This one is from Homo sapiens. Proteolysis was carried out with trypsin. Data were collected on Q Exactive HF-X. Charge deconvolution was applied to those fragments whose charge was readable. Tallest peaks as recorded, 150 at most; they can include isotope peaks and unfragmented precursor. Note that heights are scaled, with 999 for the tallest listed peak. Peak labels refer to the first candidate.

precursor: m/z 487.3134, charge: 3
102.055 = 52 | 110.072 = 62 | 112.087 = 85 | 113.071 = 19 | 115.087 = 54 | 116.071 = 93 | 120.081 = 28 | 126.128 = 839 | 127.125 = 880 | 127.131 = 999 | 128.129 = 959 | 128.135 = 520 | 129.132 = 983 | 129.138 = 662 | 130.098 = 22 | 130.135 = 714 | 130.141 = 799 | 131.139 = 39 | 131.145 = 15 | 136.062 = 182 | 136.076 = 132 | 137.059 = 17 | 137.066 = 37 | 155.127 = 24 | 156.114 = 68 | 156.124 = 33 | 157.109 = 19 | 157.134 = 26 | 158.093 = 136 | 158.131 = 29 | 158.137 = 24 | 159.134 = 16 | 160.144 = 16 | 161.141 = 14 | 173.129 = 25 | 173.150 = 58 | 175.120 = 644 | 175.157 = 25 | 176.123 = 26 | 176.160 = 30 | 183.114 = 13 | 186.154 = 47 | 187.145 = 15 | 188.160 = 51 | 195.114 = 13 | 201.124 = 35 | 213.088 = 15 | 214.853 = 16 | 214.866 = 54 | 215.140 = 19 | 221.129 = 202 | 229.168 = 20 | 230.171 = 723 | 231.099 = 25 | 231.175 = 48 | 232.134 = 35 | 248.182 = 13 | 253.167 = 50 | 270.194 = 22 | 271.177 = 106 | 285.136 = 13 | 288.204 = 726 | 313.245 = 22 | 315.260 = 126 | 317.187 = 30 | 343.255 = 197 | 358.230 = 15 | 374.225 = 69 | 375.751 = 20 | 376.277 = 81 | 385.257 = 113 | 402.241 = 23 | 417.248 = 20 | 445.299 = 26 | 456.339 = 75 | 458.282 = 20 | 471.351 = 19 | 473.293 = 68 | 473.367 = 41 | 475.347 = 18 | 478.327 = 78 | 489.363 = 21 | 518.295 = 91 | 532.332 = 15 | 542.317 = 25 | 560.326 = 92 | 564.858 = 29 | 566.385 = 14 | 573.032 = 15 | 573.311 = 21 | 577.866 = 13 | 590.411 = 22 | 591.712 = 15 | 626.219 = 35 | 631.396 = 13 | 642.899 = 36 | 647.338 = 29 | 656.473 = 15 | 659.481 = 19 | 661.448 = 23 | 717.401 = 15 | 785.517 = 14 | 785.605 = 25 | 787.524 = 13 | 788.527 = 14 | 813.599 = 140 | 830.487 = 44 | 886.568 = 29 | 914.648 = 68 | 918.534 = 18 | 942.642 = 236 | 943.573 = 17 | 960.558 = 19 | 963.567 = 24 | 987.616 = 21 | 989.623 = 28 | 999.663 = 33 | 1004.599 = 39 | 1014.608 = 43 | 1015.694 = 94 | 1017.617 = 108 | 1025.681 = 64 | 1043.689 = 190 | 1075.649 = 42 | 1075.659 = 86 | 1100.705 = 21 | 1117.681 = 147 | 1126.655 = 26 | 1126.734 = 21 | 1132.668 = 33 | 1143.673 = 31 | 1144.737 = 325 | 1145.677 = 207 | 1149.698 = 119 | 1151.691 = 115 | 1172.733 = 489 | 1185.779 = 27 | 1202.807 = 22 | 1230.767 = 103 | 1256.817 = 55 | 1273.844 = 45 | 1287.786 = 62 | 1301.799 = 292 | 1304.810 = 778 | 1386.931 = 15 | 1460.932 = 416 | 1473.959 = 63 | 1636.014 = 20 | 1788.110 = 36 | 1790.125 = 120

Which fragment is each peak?
102.055 E immonium; 112.087 R-NH3 immonium; 126.128 reporter; 127.125 reporter; 127.131 reporter; 128.129 reporter; 128.135 reporter; 129.132 reporter; 129.138 reporter; 130.135 reporter; 130.141 reporter; 131.139 reporter; 131.145 reporter; 157.109 y1-H2O; 158.093 y1-NH3; 175.120 y1; 176.123 y1 M+1; 230.171 whole tag; 231.175 whole tag M+1; 270.194 y2-H2O; 271.177 y2-NH3; 288.204 y2; 315.260 a1; 343.255 b1; 417.248 y3; 456.339 b2; 518.295 y4; 577.866 b6-H2O++; 647.338 y5; 717.401 int(K[TMT6plex]ETE); 785.605 a3; 813.599 b3; 914.648 a4; 942.642 b4; 1004.599 y6; 1015.694 a5; 1025.681 b5-H2O; 1043.689 b5; 1117.681 y7; 1144.737 a6; 1172.733 b6

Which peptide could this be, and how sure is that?
[TMT6plex]-ILK[TMT6plex]ETELR (confident, 99%)

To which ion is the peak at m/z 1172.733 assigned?
m/z 1172.733: b6, the first 6 residues (ILKETE), charge 1+.

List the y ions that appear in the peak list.
y1, y2, y3, y4, y5, y6 and y7.

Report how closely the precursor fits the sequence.
Expected m/z 487.3131; deviation +0.6 ppm.

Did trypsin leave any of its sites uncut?
The number of missed sites is 1: after K3.